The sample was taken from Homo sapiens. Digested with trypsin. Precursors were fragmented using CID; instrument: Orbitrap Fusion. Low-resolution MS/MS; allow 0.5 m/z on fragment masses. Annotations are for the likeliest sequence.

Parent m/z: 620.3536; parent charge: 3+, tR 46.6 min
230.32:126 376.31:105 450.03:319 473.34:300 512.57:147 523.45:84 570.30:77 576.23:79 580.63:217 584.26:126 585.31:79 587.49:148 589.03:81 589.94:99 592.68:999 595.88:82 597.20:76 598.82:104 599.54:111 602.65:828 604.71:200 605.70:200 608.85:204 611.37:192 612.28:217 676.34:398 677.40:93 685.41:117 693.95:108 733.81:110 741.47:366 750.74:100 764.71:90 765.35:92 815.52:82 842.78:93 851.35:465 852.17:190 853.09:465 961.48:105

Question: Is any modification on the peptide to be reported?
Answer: Yes, it bears a TMT 6/10/11-plex tag on the N-terminus, acetylation on K9 and a TMT 6/10/11-plex tag on K12.

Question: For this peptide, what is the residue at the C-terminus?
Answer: Residue: lysine (K).

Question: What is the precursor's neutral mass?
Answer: A neutral mass of 1858.039 Da follows from (m/z − 1.00728) × 3.

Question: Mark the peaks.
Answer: y1 = 376.31, y5++ = 450.03, y2 = 473.34, y8++ = 592.68, y3-H2O = 611.37, b4 = 676.34, b4 iso1 = 677.40, b10++ = 693.95, b7 = 961.48

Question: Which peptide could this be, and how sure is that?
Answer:
1) (+229.16)-MEADGVEVK(+42.01)RPK(+229.16) [99%]

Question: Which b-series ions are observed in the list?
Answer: b4, b7 and b10.

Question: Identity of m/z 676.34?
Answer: m/z 676.34 is assigned as b4, that is, the first 4 residues (MEAD), charge 1+.

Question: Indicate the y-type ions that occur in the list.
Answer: y1, y2, y5 and y8.